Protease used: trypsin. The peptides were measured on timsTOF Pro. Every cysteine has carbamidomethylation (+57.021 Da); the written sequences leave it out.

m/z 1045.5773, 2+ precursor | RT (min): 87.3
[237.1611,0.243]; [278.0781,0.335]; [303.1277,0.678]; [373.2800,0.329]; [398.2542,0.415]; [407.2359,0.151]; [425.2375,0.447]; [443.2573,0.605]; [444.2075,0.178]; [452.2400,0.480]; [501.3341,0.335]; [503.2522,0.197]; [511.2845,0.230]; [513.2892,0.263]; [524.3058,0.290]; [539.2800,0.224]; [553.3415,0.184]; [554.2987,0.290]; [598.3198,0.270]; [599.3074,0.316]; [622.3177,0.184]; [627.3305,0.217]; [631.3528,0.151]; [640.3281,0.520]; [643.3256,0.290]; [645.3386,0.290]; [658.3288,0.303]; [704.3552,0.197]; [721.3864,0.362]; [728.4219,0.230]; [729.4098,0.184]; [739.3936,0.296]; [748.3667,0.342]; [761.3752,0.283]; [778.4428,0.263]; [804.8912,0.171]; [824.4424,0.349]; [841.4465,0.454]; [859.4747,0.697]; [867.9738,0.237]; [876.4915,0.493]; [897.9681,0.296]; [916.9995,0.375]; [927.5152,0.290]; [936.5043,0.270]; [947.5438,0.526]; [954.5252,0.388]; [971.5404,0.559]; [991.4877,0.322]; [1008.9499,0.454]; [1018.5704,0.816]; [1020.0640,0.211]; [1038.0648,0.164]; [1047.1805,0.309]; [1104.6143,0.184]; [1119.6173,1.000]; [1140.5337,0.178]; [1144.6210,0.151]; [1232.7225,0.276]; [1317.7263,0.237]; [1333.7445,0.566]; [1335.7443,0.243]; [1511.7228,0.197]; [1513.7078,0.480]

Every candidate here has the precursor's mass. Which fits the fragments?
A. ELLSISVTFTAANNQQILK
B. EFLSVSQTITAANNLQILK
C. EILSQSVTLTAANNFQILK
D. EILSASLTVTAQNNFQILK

C.

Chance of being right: 0.99
Annotation: 303.1277 int. SQS; 373.2800 y3; 425.2375 b4-H2O; 443.2573 b4; 501.3341 y4; 640.3281 b6-H2O; 658.3288 b6; 739.3936 b7-H2O; 824.4424 y15++; 859.4747 y7-NH3; 867.9738 y16++; 876.4915 y7; 947.5438 y8; 954.5252 b9-NH3; 971.5404 b9; 1018.5704 y9; 1119.6173 y10; 1333.7445 y12